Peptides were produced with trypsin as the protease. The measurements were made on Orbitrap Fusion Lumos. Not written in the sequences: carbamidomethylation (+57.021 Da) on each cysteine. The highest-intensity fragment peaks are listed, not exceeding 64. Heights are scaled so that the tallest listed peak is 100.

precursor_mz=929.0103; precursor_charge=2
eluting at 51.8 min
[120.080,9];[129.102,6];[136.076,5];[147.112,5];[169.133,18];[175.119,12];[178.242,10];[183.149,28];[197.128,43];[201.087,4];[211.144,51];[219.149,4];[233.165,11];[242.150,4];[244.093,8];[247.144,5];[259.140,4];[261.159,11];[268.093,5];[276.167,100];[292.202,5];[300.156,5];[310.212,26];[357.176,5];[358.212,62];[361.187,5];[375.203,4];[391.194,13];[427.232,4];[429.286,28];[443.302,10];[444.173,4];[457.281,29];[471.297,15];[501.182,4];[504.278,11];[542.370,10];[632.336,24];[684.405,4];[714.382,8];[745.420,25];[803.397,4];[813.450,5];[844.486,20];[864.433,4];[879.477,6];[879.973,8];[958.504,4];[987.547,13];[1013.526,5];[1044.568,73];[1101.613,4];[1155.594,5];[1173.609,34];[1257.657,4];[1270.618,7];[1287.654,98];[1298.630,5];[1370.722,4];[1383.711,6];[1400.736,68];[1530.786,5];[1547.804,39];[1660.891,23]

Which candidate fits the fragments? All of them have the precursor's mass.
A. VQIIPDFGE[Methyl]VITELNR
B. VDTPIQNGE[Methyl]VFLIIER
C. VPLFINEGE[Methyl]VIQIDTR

Choice C, VPLFINEGE[Methyl]VIQIDTR. A count of matched b and y ions gives 9 for A, 2 for B and 21 for C.

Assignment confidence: highly likely
Assigned peaks: immonium F (120.08), a2+ (169.13), y1+ (175.12), PL-CO internal (183.15), b2+ (197.13), GE[Methyl] internal (201.09), PL internal (211.14), LF-CO internal (233.17), IQ internal (242.15), NE internal (244.09), y2-NH3+ (259.14), LF internal (261.16), y2+ (276.17), b3-H2O+ (292.20), GE[Methyl]V internal (300.16), b3+ (310.21), INE internal (357.18), PLF internal (358.21), FIN internal (375.20), y3+ (391.19), a4+ (429.29), NEGE[Methyl] internal (444.17), b4+ (457.28), PLFI internal (471.30), y4+ (504.28), y5+ (632.34), b6+ (684.41), PLFINE internal (714.38), y6+ (745.42), b7+ (813.45), y7+ (844.49), y15++ (879.48), y15++ iso1 (879.97), y8+ (987.55), b9+ (1013.53), y9+ (1044.57), y10-H2O+ (1155.59), y10+ (1173.61), y11-NH3+ (1270.62), y11+ (1287.65), y12-NH3+ (1383.71), y12+ (1400.74), y13-NH3+ (1530.79), y13+ (1547.80), y14+ (1660.89)